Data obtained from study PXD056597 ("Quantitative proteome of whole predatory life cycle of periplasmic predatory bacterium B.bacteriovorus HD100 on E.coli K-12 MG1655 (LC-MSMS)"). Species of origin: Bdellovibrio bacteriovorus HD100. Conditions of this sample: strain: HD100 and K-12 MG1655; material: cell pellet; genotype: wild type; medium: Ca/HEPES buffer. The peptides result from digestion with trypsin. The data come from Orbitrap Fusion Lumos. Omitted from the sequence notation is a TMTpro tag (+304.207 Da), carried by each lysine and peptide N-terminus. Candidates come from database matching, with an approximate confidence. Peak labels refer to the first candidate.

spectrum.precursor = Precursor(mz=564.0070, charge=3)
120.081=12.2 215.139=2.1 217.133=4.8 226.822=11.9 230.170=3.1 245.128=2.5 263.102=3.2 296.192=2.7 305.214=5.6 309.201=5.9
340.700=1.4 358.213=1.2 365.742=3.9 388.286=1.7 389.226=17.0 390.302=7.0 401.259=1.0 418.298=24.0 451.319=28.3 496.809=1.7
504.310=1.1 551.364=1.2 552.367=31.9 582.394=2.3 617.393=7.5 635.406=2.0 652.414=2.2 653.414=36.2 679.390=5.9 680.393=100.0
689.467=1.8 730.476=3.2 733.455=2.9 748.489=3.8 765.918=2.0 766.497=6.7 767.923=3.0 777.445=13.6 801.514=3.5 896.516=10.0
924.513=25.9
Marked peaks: 120.08 (immonium F), 215.14 (internal LT), 217.13 (internal PF-CO), 245.13 (internal PF), 263.10 (internal FD), 305.21 (intact tag), 358.21 (internal PFL), 390.30 (a1), 418.30 (b1), 451.32 (y1), 496.81 (y6-H2O 2+), 552.37 (y2), 635.41 (y3-H2O), 653.41 (y3), 680.39 (b3), 748.49 (y4-H2O), 766.50 (y4), 777.45 (b4), 896.52 (a5), 924.51 (b5)
Match: IFDPFLTTK, firm
Elemental formula: C69[13C]14H130N12[15N]4O20; Precursor mass error: -0.4 ppm; Explained intensity: 79%; Bond coverage: 7 of 8; Protein match: histidine kinase (Bd3750, Q6MH15); Taxon: Bdellovibrio bacteriovorus; Observed mass: 1688.999 Da